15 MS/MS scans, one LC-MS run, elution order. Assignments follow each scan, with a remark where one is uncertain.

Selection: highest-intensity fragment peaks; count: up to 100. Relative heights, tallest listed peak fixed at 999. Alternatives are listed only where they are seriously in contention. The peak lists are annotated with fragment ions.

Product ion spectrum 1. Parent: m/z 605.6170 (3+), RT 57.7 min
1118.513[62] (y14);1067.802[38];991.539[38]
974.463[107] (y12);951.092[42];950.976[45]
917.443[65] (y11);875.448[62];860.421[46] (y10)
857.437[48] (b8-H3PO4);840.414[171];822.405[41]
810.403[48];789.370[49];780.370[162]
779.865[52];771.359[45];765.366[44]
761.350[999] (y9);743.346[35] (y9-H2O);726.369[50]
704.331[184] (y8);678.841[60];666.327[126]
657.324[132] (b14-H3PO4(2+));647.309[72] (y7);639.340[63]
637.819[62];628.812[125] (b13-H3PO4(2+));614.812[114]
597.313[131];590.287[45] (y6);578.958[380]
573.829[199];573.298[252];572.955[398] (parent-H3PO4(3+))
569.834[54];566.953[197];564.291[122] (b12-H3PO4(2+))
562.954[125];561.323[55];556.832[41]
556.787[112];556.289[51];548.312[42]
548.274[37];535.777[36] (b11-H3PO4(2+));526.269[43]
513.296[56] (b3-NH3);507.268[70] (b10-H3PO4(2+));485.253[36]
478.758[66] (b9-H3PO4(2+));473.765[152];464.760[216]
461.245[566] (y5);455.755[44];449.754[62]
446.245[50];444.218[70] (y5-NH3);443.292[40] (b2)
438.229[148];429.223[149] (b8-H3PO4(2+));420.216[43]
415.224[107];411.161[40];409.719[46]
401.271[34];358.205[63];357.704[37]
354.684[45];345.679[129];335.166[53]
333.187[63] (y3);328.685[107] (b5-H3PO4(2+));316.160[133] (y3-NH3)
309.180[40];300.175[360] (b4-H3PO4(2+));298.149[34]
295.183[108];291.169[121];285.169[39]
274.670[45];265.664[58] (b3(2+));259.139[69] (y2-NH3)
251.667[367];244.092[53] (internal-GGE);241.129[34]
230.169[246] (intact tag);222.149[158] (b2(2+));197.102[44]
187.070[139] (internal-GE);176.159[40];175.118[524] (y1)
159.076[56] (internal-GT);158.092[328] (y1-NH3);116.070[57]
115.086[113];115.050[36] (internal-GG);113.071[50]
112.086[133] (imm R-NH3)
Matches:
1) [TMT6plex]-GRSS[Phospho]GSGGVGGGEGAGTR, probability 95%
Share of listed intensity explained: 52%; Cleavages seen: 13 of 17; Order not fixed by the main ion series: G1-R2, G5-S6, G14-A15, G16-T17

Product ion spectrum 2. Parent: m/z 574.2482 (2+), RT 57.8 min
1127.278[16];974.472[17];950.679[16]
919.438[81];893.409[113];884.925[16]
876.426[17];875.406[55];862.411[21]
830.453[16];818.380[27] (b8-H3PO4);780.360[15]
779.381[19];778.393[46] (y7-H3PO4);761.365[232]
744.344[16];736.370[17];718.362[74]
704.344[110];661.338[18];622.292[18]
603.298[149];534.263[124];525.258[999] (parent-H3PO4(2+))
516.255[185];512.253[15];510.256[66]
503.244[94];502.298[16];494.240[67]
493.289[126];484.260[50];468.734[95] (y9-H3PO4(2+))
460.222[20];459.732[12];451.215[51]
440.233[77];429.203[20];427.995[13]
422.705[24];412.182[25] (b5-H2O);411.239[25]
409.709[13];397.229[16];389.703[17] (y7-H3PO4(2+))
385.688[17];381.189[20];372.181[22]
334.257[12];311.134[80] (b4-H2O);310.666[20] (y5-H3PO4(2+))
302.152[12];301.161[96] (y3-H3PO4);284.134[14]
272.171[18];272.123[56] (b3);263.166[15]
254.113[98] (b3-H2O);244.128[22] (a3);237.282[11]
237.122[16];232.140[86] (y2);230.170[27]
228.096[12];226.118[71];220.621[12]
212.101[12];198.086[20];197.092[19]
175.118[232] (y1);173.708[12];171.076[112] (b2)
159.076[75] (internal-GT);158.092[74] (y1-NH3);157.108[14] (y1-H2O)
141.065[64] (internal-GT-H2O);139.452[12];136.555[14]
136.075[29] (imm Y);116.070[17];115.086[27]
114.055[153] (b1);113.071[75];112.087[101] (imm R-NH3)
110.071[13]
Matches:
1) [Acetyl]-AGTGTYRS[Phospho]GR, probability 98%
Share of listed intensity explained: 50%; Cleavages seen: 5 of 9; Order not fixed by the main ion series: G4-S8

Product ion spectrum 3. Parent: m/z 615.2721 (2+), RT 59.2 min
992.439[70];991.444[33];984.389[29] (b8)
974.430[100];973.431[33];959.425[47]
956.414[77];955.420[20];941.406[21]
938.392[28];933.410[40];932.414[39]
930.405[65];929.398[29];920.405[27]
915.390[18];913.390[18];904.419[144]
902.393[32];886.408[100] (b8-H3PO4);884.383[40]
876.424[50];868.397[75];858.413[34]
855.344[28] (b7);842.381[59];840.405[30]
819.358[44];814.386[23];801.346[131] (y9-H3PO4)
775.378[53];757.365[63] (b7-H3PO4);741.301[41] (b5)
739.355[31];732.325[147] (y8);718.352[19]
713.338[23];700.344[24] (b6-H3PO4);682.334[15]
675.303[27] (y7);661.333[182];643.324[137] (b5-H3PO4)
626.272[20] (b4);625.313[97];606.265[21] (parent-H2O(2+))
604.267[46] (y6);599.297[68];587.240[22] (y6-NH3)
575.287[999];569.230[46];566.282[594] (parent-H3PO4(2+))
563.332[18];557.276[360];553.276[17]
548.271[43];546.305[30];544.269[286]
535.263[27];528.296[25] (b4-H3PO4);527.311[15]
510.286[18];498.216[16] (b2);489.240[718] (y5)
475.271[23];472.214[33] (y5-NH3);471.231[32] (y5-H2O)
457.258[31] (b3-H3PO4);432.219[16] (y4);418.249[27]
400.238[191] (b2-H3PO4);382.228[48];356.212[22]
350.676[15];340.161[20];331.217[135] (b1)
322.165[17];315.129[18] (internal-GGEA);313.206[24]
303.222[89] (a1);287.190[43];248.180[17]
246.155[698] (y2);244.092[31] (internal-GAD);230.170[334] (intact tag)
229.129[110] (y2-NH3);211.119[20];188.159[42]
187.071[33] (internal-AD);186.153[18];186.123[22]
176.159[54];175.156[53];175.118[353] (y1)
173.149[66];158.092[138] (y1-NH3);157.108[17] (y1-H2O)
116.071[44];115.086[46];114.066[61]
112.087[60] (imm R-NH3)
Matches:
1) [TMT6plex]-TS[Phospho]GADGGEAR, probability 98%
Share of listed intensity explained: 52%; Cleavages seen: 9 of 9; Order not fixed by the main ion series: none

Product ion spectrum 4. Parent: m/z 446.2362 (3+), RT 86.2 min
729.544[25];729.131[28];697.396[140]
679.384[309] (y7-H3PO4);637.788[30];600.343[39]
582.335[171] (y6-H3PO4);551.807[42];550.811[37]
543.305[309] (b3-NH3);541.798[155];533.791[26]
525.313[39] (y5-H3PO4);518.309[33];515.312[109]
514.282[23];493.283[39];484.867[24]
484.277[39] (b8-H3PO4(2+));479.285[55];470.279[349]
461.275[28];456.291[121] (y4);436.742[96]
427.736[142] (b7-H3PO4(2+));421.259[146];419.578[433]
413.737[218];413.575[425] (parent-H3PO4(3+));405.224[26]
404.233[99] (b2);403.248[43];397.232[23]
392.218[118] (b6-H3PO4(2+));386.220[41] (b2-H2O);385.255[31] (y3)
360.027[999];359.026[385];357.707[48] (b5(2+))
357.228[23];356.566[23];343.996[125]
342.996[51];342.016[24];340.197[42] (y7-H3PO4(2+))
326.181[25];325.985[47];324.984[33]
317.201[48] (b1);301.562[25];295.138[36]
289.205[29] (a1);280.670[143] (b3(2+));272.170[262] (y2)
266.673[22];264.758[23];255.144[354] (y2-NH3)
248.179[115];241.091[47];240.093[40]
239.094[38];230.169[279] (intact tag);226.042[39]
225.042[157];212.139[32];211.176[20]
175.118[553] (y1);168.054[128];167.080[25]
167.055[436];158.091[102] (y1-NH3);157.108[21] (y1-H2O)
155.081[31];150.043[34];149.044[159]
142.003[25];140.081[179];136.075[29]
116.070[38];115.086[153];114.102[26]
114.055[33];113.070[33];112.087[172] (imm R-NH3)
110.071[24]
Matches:
1) [TMT6plex]-SSRPGS[Phospho]ALPR, probability 99%
Share of listed intensity explained: 40%; Cleavages seen: 8 of 9; Order not fixed by the main ion series: P4-G5

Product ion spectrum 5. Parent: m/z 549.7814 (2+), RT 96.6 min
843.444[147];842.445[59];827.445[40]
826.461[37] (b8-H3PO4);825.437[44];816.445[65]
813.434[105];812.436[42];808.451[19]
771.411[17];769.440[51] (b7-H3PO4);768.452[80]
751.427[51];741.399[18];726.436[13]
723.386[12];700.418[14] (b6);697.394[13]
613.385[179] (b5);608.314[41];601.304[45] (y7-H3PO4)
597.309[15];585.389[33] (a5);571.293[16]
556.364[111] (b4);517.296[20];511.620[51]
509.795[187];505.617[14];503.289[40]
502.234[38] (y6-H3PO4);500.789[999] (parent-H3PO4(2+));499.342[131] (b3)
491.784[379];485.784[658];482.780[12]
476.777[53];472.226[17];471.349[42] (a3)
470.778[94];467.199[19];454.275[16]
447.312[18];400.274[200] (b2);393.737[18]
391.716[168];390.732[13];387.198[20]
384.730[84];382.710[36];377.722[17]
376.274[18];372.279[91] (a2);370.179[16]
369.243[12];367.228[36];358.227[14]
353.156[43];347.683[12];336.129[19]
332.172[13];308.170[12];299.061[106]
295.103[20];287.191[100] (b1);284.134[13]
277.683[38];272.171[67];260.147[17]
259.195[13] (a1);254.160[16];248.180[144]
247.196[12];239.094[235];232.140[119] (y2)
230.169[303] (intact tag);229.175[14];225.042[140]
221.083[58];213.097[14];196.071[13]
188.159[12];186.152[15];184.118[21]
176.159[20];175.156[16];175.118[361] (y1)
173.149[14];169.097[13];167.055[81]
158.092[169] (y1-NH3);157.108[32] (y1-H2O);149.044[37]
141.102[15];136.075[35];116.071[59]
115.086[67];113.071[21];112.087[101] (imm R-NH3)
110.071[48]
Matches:
1) [TMT6plex]-GLVGGSS[Phospho]GR, probability 95%
Share of listed intensity explained: 42%; Cleavages seen: 8 of 8; Order not fixed by the main ion series: none

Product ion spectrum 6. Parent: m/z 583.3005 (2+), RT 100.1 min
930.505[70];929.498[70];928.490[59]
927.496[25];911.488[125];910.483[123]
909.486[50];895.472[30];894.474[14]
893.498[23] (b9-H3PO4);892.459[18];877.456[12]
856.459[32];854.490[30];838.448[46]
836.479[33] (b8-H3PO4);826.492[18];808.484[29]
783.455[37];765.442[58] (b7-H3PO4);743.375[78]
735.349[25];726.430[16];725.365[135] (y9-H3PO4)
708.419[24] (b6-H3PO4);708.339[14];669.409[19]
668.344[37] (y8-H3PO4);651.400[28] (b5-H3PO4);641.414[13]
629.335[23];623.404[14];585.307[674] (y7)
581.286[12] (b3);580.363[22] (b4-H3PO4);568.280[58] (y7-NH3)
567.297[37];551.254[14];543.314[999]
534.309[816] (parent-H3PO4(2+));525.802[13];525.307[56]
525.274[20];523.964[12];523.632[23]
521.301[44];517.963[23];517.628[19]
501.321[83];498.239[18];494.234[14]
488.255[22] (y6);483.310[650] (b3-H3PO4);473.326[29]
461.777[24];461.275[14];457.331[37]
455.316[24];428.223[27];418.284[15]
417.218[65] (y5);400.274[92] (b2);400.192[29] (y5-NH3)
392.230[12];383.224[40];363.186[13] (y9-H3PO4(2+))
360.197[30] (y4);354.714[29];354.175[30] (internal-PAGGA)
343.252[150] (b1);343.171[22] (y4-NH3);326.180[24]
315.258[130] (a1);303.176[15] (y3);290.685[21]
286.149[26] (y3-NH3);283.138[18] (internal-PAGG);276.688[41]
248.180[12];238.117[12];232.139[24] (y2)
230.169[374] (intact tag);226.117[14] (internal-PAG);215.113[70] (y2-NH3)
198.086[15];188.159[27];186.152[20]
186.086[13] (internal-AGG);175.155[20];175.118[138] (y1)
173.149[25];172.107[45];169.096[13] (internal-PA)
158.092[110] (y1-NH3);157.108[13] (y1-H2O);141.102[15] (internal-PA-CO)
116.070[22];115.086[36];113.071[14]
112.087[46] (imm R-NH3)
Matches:
1) [TMT6plex]-LGT[Phospho]PAGGAGR, probability 99%
Share of listed intensity explained: 58%; Cleavages seen: 9 of 9; Order not fixed by the main ion series: none

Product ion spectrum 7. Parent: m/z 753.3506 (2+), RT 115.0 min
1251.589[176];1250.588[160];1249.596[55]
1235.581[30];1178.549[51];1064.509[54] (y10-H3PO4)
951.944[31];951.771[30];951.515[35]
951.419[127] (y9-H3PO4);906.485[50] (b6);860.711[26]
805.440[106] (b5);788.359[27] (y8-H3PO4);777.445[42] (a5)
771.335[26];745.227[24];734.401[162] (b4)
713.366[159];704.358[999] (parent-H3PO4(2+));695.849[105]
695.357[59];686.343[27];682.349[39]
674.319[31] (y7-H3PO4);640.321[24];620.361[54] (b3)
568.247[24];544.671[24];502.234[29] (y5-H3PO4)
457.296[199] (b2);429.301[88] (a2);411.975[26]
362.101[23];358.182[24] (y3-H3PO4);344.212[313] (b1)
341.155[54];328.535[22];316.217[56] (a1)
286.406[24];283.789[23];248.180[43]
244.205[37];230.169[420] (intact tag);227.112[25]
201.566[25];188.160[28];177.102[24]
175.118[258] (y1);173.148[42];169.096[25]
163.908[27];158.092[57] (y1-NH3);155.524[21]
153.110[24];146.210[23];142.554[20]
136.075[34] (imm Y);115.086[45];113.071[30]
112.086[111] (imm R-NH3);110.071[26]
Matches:
1) [TMT6plex]-NLYNATGSNS[Phospho]R, probability 85%
2) [TMT6plex]-NLYNATGS[Phospho]NSR, probability 10%
Too few site-determining ions to place the modification firmly.
Share of listed intensity explained: 65%; Cleavages seen: 7 of 10; Order not fixed by the main ion series: G7-S10

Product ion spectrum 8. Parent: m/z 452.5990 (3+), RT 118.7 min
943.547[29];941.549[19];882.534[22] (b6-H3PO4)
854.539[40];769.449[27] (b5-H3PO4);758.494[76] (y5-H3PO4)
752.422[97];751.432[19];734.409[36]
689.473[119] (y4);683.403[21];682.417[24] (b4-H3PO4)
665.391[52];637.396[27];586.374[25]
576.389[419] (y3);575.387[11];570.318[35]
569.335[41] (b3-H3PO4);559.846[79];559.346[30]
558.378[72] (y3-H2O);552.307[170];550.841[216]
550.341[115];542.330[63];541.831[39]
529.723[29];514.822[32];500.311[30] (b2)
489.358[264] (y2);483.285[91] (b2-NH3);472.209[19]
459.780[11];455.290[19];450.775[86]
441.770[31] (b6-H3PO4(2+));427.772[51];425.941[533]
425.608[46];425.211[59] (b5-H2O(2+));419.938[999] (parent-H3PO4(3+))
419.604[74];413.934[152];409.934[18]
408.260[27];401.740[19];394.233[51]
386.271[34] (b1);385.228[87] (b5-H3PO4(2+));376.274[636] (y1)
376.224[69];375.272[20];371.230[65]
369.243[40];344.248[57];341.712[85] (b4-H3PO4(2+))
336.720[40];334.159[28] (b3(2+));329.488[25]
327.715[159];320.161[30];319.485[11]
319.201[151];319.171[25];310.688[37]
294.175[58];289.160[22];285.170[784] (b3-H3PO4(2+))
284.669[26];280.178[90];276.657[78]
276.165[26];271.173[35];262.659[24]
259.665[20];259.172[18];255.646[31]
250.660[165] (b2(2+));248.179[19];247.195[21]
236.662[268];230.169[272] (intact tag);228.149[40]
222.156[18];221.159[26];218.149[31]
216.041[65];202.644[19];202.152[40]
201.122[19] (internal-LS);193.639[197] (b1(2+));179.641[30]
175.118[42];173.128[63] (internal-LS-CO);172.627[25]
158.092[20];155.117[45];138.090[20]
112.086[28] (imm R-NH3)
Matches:
1) [TMT6plex]-RNS[Phospho]LSIK[TMT6plex], probability 99%
Share of listed intensity explained: 53%; Cleavages seen: 6 of 6; Order not fixed by the main ion series: none

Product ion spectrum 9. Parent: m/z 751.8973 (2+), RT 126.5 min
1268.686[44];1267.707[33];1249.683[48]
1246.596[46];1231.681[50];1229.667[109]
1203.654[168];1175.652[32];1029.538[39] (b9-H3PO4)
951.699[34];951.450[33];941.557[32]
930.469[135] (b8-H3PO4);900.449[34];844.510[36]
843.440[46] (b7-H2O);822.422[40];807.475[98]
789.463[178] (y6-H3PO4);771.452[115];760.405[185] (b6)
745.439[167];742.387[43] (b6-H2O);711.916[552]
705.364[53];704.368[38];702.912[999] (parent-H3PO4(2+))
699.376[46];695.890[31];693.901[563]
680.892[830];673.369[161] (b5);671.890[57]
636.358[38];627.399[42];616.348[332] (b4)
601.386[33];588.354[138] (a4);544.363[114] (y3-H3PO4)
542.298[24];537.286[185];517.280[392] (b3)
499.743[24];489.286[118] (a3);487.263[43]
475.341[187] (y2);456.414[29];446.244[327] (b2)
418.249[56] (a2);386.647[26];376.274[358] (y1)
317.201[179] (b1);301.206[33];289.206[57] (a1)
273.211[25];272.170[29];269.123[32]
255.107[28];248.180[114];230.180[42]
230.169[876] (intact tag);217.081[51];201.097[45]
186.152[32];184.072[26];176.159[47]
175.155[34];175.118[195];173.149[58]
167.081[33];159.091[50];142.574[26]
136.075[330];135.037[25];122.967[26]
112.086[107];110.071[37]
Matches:
1) [TMT6plex]-SEAVGSTS[Phospho]VK[TMT6plex], probability 90%
2) [TMT6plex]-SEAVGST[Phospho]SVK[TMT6plex], probability 5%
Too few site-determining ions to place the modification firmly.
Share of listed intensity explained: 49%; Cleavages seen: 8 of 9; Order not fixed by the main ion series: T7-S8

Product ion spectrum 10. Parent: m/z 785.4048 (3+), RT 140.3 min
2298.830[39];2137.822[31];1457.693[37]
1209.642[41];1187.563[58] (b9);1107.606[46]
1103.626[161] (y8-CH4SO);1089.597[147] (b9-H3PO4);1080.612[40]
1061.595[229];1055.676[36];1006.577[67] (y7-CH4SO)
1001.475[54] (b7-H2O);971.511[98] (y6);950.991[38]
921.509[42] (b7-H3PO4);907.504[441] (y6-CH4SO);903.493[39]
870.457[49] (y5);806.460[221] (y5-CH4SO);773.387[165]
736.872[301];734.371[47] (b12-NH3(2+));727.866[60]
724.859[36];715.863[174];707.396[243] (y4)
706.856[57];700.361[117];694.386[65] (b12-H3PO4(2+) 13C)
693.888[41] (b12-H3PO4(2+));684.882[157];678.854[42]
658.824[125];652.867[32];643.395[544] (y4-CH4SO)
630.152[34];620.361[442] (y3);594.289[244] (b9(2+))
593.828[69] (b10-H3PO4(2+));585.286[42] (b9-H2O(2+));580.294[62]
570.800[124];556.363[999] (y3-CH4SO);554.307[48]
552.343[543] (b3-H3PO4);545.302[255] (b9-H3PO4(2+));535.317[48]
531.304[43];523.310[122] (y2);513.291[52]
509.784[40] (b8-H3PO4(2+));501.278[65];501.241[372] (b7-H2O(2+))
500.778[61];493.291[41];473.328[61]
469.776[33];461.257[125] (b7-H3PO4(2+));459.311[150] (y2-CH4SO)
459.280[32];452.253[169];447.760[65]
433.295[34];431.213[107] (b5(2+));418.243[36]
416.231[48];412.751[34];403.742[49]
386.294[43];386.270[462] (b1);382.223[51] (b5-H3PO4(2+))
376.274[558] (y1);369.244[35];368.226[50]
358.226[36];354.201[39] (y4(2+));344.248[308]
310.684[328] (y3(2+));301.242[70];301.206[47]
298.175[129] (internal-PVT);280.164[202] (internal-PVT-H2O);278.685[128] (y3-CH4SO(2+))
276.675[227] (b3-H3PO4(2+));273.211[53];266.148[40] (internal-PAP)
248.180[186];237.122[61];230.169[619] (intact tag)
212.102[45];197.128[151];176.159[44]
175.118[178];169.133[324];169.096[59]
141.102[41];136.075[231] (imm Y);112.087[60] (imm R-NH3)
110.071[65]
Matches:
1) [TMT6plex]-RPS[Phospho]PNASPAPVTYSPM[Oxidation]K[TMT6plex], probability 99%
Share of listed intensity explained: 65%; Cleavages seen: 9 of 16; Order not fixed by the main ion series: P2-N5, A6-A9, P10-V11

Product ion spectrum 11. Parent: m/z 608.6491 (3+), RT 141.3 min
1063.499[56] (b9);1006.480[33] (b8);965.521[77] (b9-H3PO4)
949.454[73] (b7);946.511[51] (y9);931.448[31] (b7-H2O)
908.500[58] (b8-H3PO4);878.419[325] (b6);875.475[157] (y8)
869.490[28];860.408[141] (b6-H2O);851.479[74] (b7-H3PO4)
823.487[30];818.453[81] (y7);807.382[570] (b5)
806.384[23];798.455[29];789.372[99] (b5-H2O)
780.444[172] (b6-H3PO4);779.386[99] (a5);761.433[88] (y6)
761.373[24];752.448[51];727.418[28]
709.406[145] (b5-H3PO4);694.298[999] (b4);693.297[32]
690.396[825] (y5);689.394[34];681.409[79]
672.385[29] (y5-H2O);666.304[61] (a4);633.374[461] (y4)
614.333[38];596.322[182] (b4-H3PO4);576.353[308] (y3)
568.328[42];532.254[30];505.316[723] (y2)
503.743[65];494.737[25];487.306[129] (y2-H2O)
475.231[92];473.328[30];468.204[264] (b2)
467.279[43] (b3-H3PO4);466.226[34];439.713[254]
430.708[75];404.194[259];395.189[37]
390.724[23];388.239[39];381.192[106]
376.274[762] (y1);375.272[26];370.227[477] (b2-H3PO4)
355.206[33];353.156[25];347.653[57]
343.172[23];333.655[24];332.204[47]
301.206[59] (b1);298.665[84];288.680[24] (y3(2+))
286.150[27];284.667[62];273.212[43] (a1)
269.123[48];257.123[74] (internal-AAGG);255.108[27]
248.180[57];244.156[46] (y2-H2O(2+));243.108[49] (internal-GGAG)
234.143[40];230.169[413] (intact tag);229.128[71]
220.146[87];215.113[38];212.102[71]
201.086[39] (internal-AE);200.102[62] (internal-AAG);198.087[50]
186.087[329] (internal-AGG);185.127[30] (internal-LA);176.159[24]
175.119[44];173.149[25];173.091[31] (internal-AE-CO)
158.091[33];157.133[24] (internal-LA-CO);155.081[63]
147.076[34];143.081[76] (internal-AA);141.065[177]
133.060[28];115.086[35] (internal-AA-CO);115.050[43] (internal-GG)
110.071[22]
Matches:
1) [TMT6plex]-AS[Phospho]PELAAGGAGGAEK[TMT6plex], probability 99%
Share of listed intensity explained: 76%; Cleavages seen: 13 of 14; Order not fixed by the main ion series: P3-E4

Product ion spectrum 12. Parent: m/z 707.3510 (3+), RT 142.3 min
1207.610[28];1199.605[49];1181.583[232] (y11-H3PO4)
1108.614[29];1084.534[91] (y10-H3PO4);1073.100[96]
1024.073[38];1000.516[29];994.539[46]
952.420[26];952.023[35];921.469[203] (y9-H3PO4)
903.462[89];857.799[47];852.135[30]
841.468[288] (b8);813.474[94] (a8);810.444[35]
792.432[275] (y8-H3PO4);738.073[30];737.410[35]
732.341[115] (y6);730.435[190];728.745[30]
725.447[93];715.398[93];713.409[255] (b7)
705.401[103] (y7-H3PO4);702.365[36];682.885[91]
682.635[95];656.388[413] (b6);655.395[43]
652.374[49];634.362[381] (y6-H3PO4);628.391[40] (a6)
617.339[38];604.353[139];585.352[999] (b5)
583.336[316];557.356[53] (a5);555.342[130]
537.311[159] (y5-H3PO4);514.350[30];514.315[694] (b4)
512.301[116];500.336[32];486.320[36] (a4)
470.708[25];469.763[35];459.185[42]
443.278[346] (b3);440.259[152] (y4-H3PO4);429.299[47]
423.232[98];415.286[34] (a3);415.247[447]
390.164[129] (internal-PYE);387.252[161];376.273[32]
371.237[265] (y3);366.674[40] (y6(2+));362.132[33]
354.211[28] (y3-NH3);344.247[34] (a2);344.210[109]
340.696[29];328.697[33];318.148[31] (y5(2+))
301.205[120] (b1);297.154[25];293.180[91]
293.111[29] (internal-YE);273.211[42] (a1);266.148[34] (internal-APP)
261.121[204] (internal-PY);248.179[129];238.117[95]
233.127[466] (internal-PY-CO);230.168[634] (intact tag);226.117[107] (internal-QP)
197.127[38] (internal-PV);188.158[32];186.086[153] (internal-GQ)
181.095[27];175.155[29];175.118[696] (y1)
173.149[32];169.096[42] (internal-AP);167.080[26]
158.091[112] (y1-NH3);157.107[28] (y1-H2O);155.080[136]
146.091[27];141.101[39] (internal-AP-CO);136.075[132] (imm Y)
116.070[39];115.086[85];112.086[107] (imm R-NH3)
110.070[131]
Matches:
1) [TMT6plex]-AAAAAAGQPYESAPPS[Phospho]PVR, probability 99%
Share of listed intensity explained: 67%; Cleavages seen: 11 of 18; Order not fixed by the main ion series: P9-A13, P15-S16, P17-V18

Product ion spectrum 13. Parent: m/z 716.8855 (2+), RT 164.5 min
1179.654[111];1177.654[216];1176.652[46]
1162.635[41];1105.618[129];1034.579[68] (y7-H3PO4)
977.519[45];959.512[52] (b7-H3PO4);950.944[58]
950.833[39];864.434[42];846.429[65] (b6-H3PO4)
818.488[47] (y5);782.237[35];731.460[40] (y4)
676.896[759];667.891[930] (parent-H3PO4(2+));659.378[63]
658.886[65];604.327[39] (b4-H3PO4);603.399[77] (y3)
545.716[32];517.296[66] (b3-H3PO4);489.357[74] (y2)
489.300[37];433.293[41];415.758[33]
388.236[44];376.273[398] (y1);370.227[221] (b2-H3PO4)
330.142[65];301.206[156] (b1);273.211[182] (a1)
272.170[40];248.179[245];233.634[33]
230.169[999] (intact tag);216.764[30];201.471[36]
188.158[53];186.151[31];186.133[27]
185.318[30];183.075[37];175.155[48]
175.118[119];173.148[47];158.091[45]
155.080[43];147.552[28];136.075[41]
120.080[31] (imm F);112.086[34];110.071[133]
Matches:
1) [TMT6plex]-AS[Phospho]FSQNLK[TMT6plex], probability 85%
2) [TMT6plex]-ASFS[Phospho]QNLK[TMT6plex], probability 15%
Too few site-determining ions to place the modification firmly.
Share of listed intensity explained: 53%; Cleavages seen: 6 of 7; Order not fixed by the main ion series: S2-F3

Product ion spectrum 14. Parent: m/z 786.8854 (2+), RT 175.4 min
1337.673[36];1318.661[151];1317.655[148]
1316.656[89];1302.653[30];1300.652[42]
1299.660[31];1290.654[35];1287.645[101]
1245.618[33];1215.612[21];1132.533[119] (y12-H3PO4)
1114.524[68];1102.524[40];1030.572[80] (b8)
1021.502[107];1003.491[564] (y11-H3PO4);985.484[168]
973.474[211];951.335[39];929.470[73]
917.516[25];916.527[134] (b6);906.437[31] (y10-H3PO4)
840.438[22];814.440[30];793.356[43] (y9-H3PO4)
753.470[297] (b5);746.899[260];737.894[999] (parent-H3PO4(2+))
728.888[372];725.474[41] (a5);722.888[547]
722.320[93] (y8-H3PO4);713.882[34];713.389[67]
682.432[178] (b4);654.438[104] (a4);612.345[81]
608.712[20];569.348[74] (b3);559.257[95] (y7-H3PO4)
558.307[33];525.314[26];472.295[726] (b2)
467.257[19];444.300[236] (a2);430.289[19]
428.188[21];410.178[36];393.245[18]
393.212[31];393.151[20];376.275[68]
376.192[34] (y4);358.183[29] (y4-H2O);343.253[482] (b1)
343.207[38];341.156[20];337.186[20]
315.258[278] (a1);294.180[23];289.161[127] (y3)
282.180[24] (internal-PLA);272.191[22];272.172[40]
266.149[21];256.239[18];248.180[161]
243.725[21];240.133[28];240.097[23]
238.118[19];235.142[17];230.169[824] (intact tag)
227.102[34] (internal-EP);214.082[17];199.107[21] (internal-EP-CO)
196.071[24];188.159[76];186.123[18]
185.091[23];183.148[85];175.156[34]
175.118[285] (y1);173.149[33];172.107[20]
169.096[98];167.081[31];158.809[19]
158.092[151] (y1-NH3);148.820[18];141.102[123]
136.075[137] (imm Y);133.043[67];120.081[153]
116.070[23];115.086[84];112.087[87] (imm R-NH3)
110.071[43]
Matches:
1) [TMT6plex]-LEPLAYGGS[Phospho]SGGR, probability 60%
2) [TMT6plex]-LEPLAYGGSS[Phospho]GGR, probability 40%
Too few site-determining ions to place the modification firmly.

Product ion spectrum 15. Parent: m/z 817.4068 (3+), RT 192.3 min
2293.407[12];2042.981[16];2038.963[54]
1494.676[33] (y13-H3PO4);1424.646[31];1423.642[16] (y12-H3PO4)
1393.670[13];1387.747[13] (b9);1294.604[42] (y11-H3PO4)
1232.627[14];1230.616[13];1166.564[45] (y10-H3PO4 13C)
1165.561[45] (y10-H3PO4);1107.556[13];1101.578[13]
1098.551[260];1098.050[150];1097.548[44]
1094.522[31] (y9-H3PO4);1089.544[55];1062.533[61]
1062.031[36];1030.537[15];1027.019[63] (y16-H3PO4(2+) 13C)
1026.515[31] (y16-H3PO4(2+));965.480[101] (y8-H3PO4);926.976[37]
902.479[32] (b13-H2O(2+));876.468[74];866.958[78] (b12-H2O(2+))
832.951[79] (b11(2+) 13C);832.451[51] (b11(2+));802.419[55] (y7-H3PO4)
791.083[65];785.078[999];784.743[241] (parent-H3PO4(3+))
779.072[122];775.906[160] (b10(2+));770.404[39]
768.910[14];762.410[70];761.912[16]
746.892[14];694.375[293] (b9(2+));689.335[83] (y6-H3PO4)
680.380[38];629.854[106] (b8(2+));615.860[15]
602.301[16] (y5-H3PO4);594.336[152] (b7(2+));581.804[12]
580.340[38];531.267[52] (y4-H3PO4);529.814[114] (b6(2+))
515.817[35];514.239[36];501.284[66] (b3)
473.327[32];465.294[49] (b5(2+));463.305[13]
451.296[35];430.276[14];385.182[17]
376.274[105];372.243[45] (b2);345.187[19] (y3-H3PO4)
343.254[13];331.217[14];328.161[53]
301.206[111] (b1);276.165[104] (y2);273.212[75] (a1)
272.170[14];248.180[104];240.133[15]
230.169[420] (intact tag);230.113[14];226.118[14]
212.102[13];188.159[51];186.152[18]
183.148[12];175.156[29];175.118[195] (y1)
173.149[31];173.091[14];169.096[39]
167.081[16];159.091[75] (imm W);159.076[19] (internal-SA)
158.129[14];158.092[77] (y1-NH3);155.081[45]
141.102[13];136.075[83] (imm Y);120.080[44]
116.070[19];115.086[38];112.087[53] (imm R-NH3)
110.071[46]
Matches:
1) [TMT6plex]-AAEK[TMT6plex]AEEAEYLSAWS[Phospho]TR, probability 80%
2) [TMT6plex]-AAEK[TMT6plex]AEEAEYLS[Phospho]AWSTR, probability 15%
Too few site-determining ions to place the modification firmly.

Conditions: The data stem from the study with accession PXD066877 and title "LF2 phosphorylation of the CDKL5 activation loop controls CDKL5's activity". The biological material was derived from Chlamydomonas reinhardtii. Experimental condition: method: TMT 6-plex, Q Exactive Plus. The proteins underwent trypsin digestion. Which fragmentation method? HCD.